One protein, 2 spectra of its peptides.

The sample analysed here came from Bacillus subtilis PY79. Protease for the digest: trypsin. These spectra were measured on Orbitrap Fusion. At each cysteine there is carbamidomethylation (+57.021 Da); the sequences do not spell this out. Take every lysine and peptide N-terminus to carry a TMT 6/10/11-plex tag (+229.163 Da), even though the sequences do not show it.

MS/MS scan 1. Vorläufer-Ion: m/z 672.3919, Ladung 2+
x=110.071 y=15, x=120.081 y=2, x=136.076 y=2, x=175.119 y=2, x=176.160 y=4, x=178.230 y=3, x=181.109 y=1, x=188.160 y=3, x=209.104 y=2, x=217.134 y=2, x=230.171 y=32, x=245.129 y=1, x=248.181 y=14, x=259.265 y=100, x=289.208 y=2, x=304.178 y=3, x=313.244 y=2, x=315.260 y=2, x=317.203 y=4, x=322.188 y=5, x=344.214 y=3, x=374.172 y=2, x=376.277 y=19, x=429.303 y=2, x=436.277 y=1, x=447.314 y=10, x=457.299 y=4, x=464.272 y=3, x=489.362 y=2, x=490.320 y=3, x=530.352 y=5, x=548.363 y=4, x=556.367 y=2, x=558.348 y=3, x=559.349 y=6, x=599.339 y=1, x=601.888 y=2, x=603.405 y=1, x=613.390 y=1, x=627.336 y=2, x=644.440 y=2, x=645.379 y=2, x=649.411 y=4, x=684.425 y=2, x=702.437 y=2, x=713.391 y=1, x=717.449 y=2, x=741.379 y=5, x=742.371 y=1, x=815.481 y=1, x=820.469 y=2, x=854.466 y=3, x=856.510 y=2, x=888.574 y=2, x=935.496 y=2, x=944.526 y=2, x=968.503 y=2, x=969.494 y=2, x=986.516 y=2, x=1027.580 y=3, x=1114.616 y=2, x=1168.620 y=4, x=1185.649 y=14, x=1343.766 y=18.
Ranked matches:
1. SFYNLNK	firm
Labelled peaks: F immonium 120.081 | Y immonium 136.076 | cleaved tag 230.171 | a1 289.208 | b1 317.203 | y1 376.277 | a2 436.277 | b2 464.272 | y2 490.320 | a3 599.339 | y3 603.405 | b3 627.336 | y4 717.449 | b4 741.379 | b5 854.466 | b6 968.503 | y6 1027.580

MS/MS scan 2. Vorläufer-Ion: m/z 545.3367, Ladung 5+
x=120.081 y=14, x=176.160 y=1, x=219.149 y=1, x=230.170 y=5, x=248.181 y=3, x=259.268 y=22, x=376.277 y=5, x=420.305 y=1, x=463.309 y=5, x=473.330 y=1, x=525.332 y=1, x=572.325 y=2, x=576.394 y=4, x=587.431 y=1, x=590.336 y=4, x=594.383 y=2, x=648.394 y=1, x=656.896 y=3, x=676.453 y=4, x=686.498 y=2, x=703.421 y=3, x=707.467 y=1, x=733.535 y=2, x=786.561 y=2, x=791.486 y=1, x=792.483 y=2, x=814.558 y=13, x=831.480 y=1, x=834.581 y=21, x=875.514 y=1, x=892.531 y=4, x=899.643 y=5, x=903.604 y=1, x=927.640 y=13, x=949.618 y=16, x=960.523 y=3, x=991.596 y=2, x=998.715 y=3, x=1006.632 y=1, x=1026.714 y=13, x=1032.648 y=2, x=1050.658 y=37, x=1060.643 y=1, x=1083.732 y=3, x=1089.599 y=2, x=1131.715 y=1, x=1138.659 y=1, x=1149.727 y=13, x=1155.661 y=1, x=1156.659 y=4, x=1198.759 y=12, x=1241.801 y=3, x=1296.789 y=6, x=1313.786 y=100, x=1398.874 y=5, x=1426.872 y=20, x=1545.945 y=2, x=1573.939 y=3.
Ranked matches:
1. KVQLVGDDLFVTN(+0.98)TKK	firm
Labelled peaks: F immonium 120.081 | cleaved tag 230.170 | y1 376.277 | b1 587.431 | b8-H2O 2+ 648.394 | b2 686.498 | y2 733.535 | a3 786.561 | b3 814.558 | y3 834.581 | a4 899.643 | b4 927.640 | y4 949.618 | a5 998.715 | b5 1026.714 | y5-H2O 1032.648 | y5 1050.658 | b6 1083.732 | y6-H2O 1131.715 | y6 1149.727 | b7 1198.759 | y7 1296.789 | b8 1313.786 | a9 1398.874 | b9 1426.872 | a10 1545.945 | b10 1573.939

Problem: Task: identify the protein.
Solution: Enolase (eno, P37869).

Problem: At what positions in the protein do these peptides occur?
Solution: KVQLVGDDLFVTNTKK (308-323), SFYNLNK (424-430).

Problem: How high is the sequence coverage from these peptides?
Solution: Coverage = 23/430 residues = 5%.